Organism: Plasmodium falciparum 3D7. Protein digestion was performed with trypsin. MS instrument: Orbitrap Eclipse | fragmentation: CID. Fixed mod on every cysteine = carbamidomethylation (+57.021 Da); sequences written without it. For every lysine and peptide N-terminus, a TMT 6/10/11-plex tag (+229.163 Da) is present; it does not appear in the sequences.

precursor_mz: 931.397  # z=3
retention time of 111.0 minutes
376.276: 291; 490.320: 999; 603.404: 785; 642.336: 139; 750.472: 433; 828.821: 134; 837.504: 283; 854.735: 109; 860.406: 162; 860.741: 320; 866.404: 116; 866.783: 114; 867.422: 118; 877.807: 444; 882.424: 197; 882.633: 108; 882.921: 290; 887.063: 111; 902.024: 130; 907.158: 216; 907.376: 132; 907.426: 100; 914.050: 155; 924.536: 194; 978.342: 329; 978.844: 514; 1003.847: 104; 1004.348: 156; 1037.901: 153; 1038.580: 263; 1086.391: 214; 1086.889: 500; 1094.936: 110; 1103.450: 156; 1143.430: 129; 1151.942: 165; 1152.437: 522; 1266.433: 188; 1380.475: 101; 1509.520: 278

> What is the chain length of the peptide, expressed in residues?
19 amino acid residues.

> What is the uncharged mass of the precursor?
2791.169 Da, calculated as (m/z − 1.00728) × 3.

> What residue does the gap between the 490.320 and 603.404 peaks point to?
Observed difference: 113.084. Matching residue: leucine or isoleucine (L/I). Residue mass: 113.084.

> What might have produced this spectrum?
1) NVNMS[Phospho]S[Phospho]DENENMNSSFINK, firm, 99%

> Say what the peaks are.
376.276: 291 [y(1)]; 490.320: 999 [y(2)]; 603.404: 785 [y(3)]; 642.336: 139 [y(9) 2+]; 750.472: 433 [y(4)]; 828.821: 134 [none]; 837.504: 283 [y(5)]; 854.735: 109 [none]; 860.406: 162 [none]; 860.741: 320 [none]; 866.404: 116 [none]; 866.783: 114 [none]; 867.422: 118 [none]; 877.807: 444 [none]; 882.424: 197 [none]; 882.633: 108 [none]; 882.921: 290 [none]; 887.063: 111 [none]; 902.024: 130 [none]; 907.158: 216 [none]; 907.376: 132 [none]; 907.426: 100 [none]; 914.050: 155 [none]; 924.536: 194 [y(6)]; 978.342: 329 [none]; 978.844: 514 [none]; 1003.847: 104 [none]; 1004.348: 156 [b(6)-H2O]; 1037.901: 153 [none]; 1038.580: 263 [y(7)]; 1086.391: 214 [none]; 1086.889: 500 [none]; 1094.936: 110 [none]; 1103.450: 156 [none]; 1143.430: 129 [none]; 1151.942: 165 [none]; 1152.437: 522 [none]; 1266.433: 188 [b(8)]; 1380.475: 101 [b(9)]; 1509.520: 278 [b(10)]

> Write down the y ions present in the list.
y1, y2, y3, y4, y5, y6, y7 and y9.

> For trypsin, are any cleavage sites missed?
No, none.